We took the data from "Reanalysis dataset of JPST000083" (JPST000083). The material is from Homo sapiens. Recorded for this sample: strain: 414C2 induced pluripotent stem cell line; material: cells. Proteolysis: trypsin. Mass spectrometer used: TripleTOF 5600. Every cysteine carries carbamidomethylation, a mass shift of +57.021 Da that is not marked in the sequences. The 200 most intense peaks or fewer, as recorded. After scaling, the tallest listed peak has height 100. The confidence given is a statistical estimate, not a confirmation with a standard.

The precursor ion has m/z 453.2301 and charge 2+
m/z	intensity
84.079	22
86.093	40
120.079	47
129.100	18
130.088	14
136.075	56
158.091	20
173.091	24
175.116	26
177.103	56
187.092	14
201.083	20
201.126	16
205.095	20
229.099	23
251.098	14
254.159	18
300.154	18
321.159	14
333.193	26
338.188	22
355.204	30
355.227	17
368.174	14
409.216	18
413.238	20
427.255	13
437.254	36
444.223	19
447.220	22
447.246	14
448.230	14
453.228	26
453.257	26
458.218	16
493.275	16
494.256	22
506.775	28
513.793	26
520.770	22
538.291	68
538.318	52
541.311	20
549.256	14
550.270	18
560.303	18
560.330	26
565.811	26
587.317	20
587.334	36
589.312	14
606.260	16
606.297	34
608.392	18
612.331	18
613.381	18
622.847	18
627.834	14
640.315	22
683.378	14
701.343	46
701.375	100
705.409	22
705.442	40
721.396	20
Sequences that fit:
1. GFYTVYR, probability 99%
Modifications: none | Molecular formula: C44H60N10O11 | Calculated monoisotopic mass: 904.4443 Da | Precursor error: +1.5 ppm | Bond coverage: 5 of 6 | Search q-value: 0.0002 | From protein: DnaJ homolog subfamily C member 21 (DNAJC21, Q5F1R6) | Position in protein: 106-112 | Precursor neutral mass: 904.446 Da
Fragment ions: 175.116 y1 | 338.188 y2 | 437.254 y3 | 538.291 y4 | 701.375 y5 | 205.095 b2 | 158.091 y1-NH3 | 321.159 y2-NH3 | 550.270 b5-H2O | 177.103 a2 | 444.223 prec-H2O²⁺ | 453.228 prec²⁺ | 120.079 immonium F | 136.075 immonium Y